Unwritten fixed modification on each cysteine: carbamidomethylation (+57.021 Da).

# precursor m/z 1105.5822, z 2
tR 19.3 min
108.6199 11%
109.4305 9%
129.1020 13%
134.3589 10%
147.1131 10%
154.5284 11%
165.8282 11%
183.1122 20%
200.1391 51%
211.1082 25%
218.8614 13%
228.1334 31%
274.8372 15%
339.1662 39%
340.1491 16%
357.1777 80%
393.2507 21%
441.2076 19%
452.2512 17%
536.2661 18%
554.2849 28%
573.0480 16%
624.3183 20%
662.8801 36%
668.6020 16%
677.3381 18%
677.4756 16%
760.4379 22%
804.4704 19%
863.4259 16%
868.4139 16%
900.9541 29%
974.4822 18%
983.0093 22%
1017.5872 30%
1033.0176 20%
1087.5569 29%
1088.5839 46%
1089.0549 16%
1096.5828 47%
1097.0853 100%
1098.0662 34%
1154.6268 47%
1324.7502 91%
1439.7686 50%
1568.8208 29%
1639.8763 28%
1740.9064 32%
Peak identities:
129.10	y1-H2O
147.11	y1
200.14	a2
211.11	b2-NH3
228.13	b2
339.17	b3-H2O
340.15	b3-NH3
357.18	b3
393.25	y3
452.25	b4-H2O
554.28	b5-NH3
662.88	y12^2+
760.44	y7
868.41	b8-H2O
900.95	b17-NH3^2+
974.48	b18-NH3^2+
1017.59	y9
1096.58	precursor-H2O^2+
1097.09	precursor-H2O^2+ isotope
1324.75	y12
1439.77	y13
1568.82	y14
1740.91	y16
Proposed sequence: QVEITAEN(deam)GLHTRPAAQFVK
P(correct): 0.99
Mods: deamidation on N8
Formula: C97H156N28O31
Calculated monoisotopic mass: 2209.1491 Da
Precursor mass error: +0.3 ppm
Cleavages seen: 10 of 19
Neutral mass: 2209.150 Da
Order not fixed by the main ion series: Q1-V2, T5-A6, G9-H11, T12-R13, P14-Q17, F18-V19

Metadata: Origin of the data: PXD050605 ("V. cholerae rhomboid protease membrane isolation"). The sample was prepared from Vibrio cholerae O1 biovar El Tor str. N16961. Sample details: strain: N16961; material: membrane fraction; fraction: gel band 10. Proteolysis was carried out with trypsin. The peptides were measured on Orbitrap Fusion Lumos.